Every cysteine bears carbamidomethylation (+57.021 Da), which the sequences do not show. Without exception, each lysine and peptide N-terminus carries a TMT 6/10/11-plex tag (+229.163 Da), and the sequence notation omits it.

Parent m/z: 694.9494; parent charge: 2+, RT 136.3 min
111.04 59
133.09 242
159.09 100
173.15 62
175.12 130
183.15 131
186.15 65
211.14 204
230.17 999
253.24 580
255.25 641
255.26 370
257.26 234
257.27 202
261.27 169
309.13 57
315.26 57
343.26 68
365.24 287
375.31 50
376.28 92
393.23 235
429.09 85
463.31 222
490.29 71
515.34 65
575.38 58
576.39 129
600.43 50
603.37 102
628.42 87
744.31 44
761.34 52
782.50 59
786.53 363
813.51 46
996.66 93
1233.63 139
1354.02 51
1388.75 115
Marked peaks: whole tag (230.17), a1 (365.24), y1 (376.28), b1 (393.23), y2 (463.31), b2 (490.29), a3 (575.38), y3 (576.39), b3 (603.37), y5 (786.53), b5 (813.51), y7 (996.66)
Leading candidate: YPLPLISK
Chance of being right: 99%
Other candidates: none
Modifications: only the fixed ones; Chemical formula: C62[13C]8H115N11[15N]2O15; Precursor mass error: -0.2 ppm; Protein: NADH-cytochrome b5 reductase (A0A3Q2EK63); Organism: Cyprinodon variegatus; Precursor neutral mass: 1387.884 Da

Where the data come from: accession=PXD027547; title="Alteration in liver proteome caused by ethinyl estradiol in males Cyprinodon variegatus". The sample is from Cyprinodon variegatus. Cleavage enzyme: trypsin. Instrument used: LTQ Orbitrap Elite.